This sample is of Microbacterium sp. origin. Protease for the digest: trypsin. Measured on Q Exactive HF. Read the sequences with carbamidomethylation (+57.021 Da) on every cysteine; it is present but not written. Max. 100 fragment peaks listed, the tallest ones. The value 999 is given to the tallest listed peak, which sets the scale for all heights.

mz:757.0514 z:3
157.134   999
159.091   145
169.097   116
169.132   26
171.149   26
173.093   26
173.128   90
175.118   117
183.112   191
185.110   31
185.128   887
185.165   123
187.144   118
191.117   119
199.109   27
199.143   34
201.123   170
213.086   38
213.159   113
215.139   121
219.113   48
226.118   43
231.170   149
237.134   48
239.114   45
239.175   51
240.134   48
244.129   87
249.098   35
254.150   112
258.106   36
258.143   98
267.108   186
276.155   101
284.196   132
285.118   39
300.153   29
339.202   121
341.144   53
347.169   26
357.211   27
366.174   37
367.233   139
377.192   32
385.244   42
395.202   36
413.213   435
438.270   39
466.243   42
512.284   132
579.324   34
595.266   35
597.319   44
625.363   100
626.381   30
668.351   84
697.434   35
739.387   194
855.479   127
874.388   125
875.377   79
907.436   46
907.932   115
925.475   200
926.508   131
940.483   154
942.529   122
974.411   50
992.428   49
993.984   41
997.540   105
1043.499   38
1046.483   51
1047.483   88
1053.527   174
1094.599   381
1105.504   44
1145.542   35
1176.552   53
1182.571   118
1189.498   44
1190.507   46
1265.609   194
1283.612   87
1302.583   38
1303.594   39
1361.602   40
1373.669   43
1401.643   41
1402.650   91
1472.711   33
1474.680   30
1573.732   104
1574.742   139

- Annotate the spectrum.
  276.155: y2 +EK
413.213: y3 +H
512.284: y4 +V
625.363: y5 +I
940.483: y7 +WE
907.436: y14++
185.128: b2 +AL
284.196: b3 +V
385.244: b4 +T
258.143: y2-H2O
395.202: y3-H2O
367.233: b4-H2O
438.270: b5-H2O
157.134: a2
226.118: internal APG
366.174: internal VHE
159.091: imm. W

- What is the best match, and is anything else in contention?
  - ALVTAPGWRDFDWEIVHEK [almost certain, 99%]
Likely interfering peptide: FAQLHAAWQETLV, charge 2, m/z 757.40; its peaks: b2 219.113, y2 231.170, b3 347.169, b6 668.351, b7 739.387, b9 1053.527, b10 1182.571, b11 1283.612